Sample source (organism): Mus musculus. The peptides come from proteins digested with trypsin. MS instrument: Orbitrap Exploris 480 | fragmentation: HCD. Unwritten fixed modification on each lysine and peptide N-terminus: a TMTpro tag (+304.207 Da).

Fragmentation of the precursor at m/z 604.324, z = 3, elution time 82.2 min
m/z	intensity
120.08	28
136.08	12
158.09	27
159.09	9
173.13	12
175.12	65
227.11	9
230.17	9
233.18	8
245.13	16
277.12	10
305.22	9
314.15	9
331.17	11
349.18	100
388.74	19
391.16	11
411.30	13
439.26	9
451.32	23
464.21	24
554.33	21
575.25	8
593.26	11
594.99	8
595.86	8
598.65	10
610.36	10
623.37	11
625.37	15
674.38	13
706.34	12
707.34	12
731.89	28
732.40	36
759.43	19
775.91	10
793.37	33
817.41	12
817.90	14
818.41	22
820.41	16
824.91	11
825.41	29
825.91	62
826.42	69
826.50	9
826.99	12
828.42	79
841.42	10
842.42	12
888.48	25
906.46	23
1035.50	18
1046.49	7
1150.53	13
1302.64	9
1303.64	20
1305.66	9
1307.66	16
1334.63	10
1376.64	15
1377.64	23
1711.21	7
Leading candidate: ISRDELSLEDSSR [very high]
Formula: C68[13C]7H128N20[15N]2O29
Matched intensity: 44%
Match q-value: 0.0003
Source protein: Stromal interaction molecule 2 (Stim2, P83093)
Neutral mass: 1809.950 Da
Order not fixed by the main ion series: I1-R3
What each peak is:
349.18,y3
175.12,y1
732.40,b10(2+) isotope
793.37,y7
731.89,b10(2+)
158.09,y1-17
888.48,b5-17
464.21,y4
906.46,y8
1377.64,y12-17 isotope
388.74,b4(2+)
759.43,b4-17
1035.50,y9
245.13,y2-17
1376.64,y12-17
674.38,b9(2+)
1150.53,y10
706.34,y6
331.17,y3-18
593.26,y5
305.22,cleaved tag
575.25,y5-18